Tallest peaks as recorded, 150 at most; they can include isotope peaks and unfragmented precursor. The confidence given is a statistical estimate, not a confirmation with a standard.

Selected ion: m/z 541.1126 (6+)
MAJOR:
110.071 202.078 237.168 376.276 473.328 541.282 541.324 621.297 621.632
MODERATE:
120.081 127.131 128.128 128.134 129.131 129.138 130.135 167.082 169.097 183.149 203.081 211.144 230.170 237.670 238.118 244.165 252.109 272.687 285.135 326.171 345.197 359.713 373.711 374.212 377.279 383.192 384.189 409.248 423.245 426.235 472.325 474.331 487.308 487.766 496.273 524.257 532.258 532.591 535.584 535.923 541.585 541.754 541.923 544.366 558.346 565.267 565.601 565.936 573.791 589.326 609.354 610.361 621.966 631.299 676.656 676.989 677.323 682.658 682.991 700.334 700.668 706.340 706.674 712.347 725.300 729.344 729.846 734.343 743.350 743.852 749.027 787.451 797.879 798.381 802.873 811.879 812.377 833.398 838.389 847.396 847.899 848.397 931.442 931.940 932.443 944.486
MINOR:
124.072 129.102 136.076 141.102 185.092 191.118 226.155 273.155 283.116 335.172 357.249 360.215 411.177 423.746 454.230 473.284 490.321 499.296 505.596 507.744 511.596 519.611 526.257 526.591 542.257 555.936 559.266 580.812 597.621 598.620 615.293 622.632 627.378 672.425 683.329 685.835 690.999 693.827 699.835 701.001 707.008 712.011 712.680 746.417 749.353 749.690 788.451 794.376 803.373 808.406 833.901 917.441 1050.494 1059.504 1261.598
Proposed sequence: [+229.1629]-EHIHVEGDN[+0.9840]HSHAPAPSAQPLDGAAPK[+229.1629] (confidence 98%)
Modified residues: a TMT 6/10/11-plex tag on the N-terminus, deamidation on N9 and a TMT 6/10/11-plex tag on K27
Chemical formula: C135[13C]8H219N39[15N]2O45
Theoretical neutral mass: 3240.6318 Da
Precursor error: +0.0 ppm
Bonds covered: 21 of 26
Assignments: imm. H (110.07), tag reporter (127.13), tag reporter (128.13), tag reporter (128.13), tag reporter (129.13), tag reporter (129.14), tag reporter (130.14), int. AP-CO (141.10), int. PS-H2O (167.08), int. AP (169.10), int. PL-CO (183.15), int. PS (185.09), int. PL (211.14), intact tag (230.17), y2^2+ (237.17), y2^2+ M+1 (237.67), y3^2+ (272.69), int. PLD (326.17), b4^2+ (373.71), b4^2+ M+1 (374.21), y1 (376.28), y1 M+1 (377.28), int. PLDG (383.19), int. PSAQ (384.19), b5^2+ (423.25), b5^2+ M+1 (423.75), int. QPLD (454.23), y2 (473.33), y2 M+1 (474.33), b6^2+ (487.77), b2 (496.27), y8^2+ (499.30), y3 (544.37), b13^3+ (565.27), b13^3+ M+1 (565.60), b13^3+ M+2 (565.94), b8^2+ (573.79), b14^3+ (597.62), b3 (609.35), b3 M+1 (610.36), b15^3+ (621.30), b15^3+ M+1 (621.63), b15^3+ M+2 (621.97), b9^2+ (631.30), y5 (672.43), b17^3+ (682.66), b17^3+ M+1 (682.99), b17^3+ M+2 (683.33), b10^2+ (699.84), b18^3+ (706.34), b18^3+ M+1 (706.67), b18^3+ M+2 (707.01), b11-H2O^2+ (734.34), b11^2+ (743.35), b11^2+ M+1 (743.85), b4 (746.42), b19^3+ (749.03), y6 (787.45), y6 M+1 (788.45), b12-H2O^2+ (802.87), b12-H2O^2+ M+1 (803.37), b12^2+ (811.88), b12^2+ M+1 (812.38), b13-H2O^2+ (838.39), b13^2+ (847.40), b13^2+ M+1 (847.90), b13^2+ M+2 (848.40), b15^2+ (931.44), b15^2+ M+1 (931.94), b15^2+ M+2 (932.44), b18-NH3^2+ (1050.49), b9 (1261.60)

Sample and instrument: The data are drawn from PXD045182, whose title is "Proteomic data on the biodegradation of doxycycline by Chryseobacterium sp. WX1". Sample source (organism): Chryseobacterium sp. P567. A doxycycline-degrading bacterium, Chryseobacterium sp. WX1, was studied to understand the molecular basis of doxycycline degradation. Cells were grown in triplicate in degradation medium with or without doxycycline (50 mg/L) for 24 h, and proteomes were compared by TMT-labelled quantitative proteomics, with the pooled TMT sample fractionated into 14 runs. Sample details: strain: WX1; material: cells; time: 24 h; medium: doxycycline degradation medium. Proteins were digested with trypsin. Tandem mass spectra were obtained on Orbitrap Exploris 480 by means of HCD fragmentation.